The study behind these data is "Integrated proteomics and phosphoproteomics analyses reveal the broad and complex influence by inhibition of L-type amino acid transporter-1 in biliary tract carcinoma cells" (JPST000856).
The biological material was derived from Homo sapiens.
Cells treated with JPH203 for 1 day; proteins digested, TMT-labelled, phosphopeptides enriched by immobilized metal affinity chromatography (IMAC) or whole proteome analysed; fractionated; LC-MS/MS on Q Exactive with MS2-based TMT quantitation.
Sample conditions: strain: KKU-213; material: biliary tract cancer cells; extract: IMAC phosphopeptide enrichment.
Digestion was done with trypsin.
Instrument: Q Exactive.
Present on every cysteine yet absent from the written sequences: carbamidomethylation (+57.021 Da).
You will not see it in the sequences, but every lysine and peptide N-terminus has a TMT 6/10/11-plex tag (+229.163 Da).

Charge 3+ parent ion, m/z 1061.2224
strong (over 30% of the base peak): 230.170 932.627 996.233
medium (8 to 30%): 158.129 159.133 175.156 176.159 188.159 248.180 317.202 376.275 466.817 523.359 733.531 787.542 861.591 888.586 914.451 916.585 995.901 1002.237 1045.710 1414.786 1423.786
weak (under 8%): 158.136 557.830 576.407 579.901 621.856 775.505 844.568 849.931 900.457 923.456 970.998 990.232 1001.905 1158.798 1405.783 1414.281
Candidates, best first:
1. SLKES(+79.97)EQES(+79.97)EEEILAQKK [almost certain, 99%]
Precursor mass error: +2.3 ppm
Matched intensity: 55%
Bond coverage: 9 of 17
Protein: HIRA-interacting protein 3 (HIRIP3, Q9BW71)
Position in protein: 219-236
Species: Homo sapiens
Precursor neutral mass: 3180.645 Da
Assignments:
m/z 376.275: y1
m/z 733.531: y2
m/z 861.591: y3
m/z 932.627: y4
m/z 466.817: y4^2+
m/z 1045.710: y5
m/z 523.359: y5^2+
m/z 1158.798: y6
m/z 579.901: y6^2+
m/z 317.202: b1
m/z 787.542: b3
m/z 916.585: b4
m/z 844.568: y3-NH3
m/z 557.830: b6-H3PO4^2+
m/z 621.856: b7-H3PO4^2+
m/z 888.586: a4
m/z 230.170: tag ion